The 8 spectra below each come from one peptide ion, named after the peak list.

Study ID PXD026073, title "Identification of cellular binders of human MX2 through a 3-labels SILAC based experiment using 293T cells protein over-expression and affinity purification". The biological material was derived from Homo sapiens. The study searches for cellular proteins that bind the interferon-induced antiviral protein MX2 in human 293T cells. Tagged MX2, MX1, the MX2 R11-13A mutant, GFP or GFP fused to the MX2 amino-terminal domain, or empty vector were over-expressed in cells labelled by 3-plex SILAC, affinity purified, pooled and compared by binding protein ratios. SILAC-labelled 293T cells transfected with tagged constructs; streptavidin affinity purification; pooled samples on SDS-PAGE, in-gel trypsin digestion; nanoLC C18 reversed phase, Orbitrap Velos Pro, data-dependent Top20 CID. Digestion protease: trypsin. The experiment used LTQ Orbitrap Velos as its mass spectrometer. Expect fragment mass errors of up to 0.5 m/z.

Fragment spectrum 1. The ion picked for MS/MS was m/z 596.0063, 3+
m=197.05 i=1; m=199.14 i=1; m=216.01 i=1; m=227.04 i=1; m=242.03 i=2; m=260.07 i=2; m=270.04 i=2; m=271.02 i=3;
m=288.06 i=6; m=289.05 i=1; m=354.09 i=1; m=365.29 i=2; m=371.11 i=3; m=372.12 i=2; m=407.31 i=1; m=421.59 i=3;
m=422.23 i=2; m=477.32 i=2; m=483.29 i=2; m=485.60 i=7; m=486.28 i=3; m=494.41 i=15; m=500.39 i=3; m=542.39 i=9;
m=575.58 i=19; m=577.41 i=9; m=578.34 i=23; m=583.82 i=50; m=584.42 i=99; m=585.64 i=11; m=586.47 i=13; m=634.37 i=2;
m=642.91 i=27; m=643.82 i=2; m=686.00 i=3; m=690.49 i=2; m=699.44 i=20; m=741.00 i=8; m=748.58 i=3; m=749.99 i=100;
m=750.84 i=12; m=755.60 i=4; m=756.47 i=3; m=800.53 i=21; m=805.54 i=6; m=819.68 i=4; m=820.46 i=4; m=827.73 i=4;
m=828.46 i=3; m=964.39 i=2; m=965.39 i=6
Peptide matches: {"WTTLNSLQLHGLQLR[+6.0201]": 0.99}
Modified residues: a heavy SILAC label on R15
Molecular formula: C74[13C]6H130N24O22
Theoretical neutral mass: 1784.9993 Da
Precursor mass error: -1.2 ppm
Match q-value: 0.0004
Protein: RNA cytosine C(5)-methyltransferase NSUN2 (NSUN2, Q08J23)
Species: Homo sapiens
Observed mass: 1784.997 Da
Ion assignments:
260.07 a2
270.04 b2-H2O
288.06 b2
365.29 y6++
371.11 b3-H2O
494.41 y13-H2O+++
542.39 y9++
642.91 y11++
690.49 y12-H2O++
699.44 y12++
741.00 y13-H2O++
749.99 y13++
800.53 y14++

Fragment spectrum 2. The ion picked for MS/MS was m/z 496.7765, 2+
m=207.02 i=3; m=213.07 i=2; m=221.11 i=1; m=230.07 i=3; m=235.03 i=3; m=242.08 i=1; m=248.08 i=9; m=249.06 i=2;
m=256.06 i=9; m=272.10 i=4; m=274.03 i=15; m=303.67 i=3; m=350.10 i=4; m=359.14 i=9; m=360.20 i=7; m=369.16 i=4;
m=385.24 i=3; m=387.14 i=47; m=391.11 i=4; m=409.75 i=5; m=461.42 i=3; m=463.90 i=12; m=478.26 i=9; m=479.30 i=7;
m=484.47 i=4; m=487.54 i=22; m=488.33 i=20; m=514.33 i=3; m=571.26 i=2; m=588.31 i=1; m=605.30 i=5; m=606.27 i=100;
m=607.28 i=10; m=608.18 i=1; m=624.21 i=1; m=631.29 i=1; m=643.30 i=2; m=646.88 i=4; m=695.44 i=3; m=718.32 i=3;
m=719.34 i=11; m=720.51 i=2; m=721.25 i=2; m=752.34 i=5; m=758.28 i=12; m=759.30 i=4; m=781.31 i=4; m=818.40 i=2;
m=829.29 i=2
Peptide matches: {"SSVLPSPSGR[+6.0201]": 0.99}
Modified residues: a heavy SILAC label on R10
Molecular formula: C35[13C]6H71N13O15
Theoretical neutral mass: 991.5394 Da
Precursor mass error: -0.9 ppm
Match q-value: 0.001
Protein: Nuclear pore complex protein Nup214 (NUP214, P35658)
Species: Homo sapiens
Observed mass: 991.538 Da
Ion assignments:
256.06 b3-H2O
274.03 b3
303.67 y6++
359.14 a4
369.16 b4-H2O
387.14 b4
409.75 y8++
487.54 precursor-H2O++
571.26 b6
606.27 y6
607.28 y6 iso1
719.34 y7
720.51 y7 iso1

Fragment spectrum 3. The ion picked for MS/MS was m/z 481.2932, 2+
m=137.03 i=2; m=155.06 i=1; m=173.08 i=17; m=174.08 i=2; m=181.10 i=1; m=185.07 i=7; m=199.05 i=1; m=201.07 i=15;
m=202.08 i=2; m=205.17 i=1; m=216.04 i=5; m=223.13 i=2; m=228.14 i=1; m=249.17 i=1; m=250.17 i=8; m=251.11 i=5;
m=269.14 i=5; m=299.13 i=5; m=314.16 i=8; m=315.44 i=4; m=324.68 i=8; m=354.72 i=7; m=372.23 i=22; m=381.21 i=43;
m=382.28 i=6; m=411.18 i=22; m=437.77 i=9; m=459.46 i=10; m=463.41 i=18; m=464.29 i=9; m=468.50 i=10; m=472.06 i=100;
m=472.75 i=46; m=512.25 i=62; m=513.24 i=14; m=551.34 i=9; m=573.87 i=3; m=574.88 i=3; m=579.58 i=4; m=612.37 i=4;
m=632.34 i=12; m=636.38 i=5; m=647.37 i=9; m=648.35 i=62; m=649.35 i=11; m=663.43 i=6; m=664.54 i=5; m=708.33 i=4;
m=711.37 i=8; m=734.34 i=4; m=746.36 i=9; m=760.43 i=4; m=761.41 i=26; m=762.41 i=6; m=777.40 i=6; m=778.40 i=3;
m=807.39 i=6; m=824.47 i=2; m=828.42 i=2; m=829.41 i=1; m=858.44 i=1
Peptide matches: {"SLIK[+8.0142]TPER[+10.0083]": 0.99}
Modified residues: a heavy SILAC label on K4 and a heavy SILAC label on R8
Molecular formula: C29[13C]12H74N6[15N]6O13
Theoretical neutral mass: 960.5723 Da
Precursor mass error: -0.5 ppm
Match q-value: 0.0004
Protein: Nuclear pore complex protein Nup214 (NUP214, P35658)
Species: Homo sapiens
Observed mass: 960.572 Da
Ion assignments:
173.08 a2
185.07 y1
201.07 b2
324.68 y5++ or b6++
372.23 y6-H2O++
381.21 y6++
411.18 y3
437.77 y7++
472.06 precursor-H2O++
512.25 y4
513.24 y4 iso1
551.34 b5
648.35 y5
649.35 y5 iso1
760.43 b7-NH3
761.41 y6
762.41 y6 iso1
777.40 b7
778.40 b7 iso1

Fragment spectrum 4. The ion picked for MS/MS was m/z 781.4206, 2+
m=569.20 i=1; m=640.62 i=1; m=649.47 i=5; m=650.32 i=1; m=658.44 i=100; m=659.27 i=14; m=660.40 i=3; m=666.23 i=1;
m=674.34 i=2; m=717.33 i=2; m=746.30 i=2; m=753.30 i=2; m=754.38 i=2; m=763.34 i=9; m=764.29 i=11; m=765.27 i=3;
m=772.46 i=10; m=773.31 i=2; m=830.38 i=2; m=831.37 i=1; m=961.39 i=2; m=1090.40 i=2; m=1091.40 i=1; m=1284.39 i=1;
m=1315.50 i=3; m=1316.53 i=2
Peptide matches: {"FVPQEMGVHTVSVK[+4.0251]": 0.90}
Modified residues: a SILAC label on K14
Molecular formula: C70H108[2H]4N18O20S
Theoretical neutral mass: 1560.8272 Da
Precursor mass error: -0.4 ppm
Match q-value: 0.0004
Protein: Filamin-B (FLNB, O75369)
Species: Homo sapiens
Observed mass: 1560.827 Da
Ion assignments:
658.44 y12++
772.46 precursor-H2O++
830.38 y8
831.37 y8 iso1
1315.50 y12
1316.53 y12 iso1

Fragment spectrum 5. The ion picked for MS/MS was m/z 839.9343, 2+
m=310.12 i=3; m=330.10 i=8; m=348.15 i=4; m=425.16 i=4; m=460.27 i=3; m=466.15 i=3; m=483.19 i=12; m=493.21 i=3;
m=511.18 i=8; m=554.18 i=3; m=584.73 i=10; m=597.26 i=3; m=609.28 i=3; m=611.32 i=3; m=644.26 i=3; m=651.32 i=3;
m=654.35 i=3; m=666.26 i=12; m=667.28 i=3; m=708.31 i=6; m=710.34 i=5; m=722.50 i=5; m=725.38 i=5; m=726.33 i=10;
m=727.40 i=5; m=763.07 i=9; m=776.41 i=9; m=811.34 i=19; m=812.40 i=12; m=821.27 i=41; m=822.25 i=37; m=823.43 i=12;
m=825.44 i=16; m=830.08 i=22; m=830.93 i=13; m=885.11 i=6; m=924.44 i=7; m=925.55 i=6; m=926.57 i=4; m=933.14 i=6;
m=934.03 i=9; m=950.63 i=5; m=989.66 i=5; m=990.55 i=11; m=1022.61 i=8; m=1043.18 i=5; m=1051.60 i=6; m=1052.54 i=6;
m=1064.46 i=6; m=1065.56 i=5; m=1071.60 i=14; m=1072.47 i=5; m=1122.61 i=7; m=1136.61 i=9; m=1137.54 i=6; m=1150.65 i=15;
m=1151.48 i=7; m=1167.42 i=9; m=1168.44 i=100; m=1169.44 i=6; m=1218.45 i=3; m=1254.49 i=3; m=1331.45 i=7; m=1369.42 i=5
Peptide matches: {"FSLYPFLC[+57.0215]LLDER[+6.0201]": 0.99}
Modified residues: carbamidomethylation on C8 and a heavy SILAC label on R13
Molecular formula: C73[13C]6H117N17O21S
Theoretical neutral mass: 1677.8532 Da
Precursor mass error: +0.5 ppm
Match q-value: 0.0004
Protein: DNA-directed RNA polymerase, mitochondrial (POLRMT, O00411)
Species: Homo sapiens
Observed mass: 1677.854 Da
Ion assignments:
310.12 y2
330.10 b3-H2O
348.15 b3
425.16 y3
483.19 a4
493.21 b4-H2O
511.18 b4
584.73 y9++
651.32 y5
666.26 y10++
811.34 y6
812.40 y6 iso1
924.44 y7
1071.60 y8
1072.47 y8 iso1
1150.65 y9-H2O
1168.44 y9
1169.44 y9 iso1
1254.49 b10

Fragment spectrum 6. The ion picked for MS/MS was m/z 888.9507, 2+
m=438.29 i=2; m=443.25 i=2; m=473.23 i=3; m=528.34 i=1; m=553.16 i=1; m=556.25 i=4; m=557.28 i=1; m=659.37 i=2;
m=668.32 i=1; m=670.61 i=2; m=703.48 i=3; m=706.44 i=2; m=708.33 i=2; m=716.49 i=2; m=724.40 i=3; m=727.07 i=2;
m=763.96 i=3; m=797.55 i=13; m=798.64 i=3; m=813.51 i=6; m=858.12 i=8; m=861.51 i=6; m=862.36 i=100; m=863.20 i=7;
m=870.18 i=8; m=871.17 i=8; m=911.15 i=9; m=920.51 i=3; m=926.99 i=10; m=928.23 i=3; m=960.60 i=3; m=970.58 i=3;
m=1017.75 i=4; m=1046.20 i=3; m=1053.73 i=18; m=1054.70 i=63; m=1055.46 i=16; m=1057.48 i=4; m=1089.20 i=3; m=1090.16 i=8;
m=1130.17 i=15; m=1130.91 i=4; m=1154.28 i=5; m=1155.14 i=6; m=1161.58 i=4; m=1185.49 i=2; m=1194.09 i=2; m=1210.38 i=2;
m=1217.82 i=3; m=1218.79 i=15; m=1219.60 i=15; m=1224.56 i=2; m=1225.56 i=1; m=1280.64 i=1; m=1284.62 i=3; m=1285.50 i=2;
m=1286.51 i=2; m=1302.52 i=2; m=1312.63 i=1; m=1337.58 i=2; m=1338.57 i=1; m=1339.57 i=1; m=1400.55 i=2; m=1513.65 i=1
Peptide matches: {"MK[+4.0251]LNTQEIFDDWAR[+6.0201]": 0.90}
Modified residues: a SILAC label on K2 and a heavy SILAC label on R14
Molecular formula: C72[13C]6H115[2H]4N21O24S
Theoretical neutral mass: 1775.8910 Da
Precursor mass error: -2.3 ppm
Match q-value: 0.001
Protein: Cytoplasmic dynein 1 heavy chain 1 (DYNC1H1, Q14204)
Species: Homo sapiens
Observed mass: 1775.887 Da
Ion assignments:
438.29 y3
473.23 b4-H2O
668.32 y5
703.48 b6-NH3
797.55 y6-H2O
798.64 y6-H2O iso1
1057.48 y8

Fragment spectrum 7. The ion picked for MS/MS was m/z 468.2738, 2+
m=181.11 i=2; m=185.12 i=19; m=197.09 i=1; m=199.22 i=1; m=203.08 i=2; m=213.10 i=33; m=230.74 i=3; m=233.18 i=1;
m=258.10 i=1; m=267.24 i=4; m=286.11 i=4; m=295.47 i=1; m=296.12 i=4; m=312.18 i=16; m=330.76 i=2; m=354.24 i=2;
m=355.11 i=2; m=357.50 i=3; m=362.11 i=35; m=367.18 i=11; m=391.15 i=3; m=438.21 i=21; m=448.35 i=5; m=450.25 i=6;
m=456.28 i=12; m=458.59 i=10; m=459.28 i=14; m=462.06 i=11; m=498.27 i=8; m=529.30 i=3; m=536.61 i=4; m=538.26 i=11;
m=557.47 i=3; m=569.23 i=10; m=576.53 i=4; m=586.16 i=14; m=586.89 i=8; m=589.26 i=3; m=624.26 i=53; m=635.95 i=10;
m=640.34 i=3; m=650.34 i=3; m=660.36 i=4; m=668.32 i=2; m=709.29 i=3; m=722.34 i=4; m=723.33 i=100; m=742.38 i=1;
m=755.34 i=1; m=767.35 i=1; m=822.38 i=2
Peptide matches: {"LVVWAADR[+6.0201]": 0.99}
Modified residues: a heavy SILAC label on R8
Molecular formula: C37[13C]6H68N12O11
Theoretical neutral mass: 934.5332 Da
Precursor mass error: -0.1 ppm
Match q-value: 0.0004
Protein: Methylcrotonoyl-CoA carboxylase subunit alpha, mitochondrial (MCCC1, Q96RQ3)
Species: Homo sapiens
Observed mass: 934.533 Da
Ion assignments:
181.11 y1
185.12 a2
213.10 b2
296.12 y2
312.18 b3
362.11 y6++
367.18 y3
438.21 y4
459.28 precursor-H2O++
498.27 b4
569.23 b5
624.26 y5
640.34 b6
723.33 y6
755.34 b7
822.38 y7

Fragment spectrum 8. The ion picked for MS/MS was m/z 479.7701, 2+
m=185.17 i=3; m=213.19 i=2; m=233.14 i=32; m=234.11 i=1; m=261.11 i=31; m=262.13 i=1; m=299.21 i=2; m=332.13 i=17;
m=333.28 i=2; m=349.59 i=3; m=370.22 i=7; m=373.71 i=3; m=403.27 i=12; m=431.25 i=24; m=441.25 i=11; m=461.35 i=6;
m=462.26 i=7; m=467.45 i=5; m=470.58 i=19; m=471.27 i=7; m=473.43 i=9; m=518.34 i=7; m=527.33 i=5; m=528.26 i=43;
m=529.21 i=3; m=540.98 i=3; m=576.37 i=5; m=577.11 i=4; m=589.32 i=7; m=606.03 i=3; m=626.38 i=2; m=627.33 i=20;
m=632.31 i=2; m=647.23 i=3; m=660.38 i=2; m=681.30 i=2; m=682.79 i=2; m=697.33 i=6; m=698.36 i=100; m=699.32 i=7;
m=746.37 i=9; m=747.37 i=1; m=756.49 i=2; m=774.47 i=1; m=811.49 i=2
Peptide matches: {"M[+15.9949]LMK[+8.0142]VFR[+10.0083]": 0.99}
Modified residues: oxidation on M1, a heavy SILAC label on K4 and a heavy SILAC label on R7
Molecular formula: C30[13C]12H73N5[15N]6O9S2
Theoretical neutral mass: 957.5259 Da
Precursor mass error: -0.2 ppm
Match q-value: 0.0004
Protein: Transportin-3 (TNPO3, Q9Y5L0)
Species: Homo sapiens
Observed mass: 957.526 Da
Ion assignments:
185.17 y1
233.14 a2
261.11 b2
332.13 y2
431.25 y3
470.58 precursor-H2O++
528.26 b4
529.21 b4 iso1
627.33 b5
698.36 y5
699.32 y5 iso1
746.37 a6
774.47 b6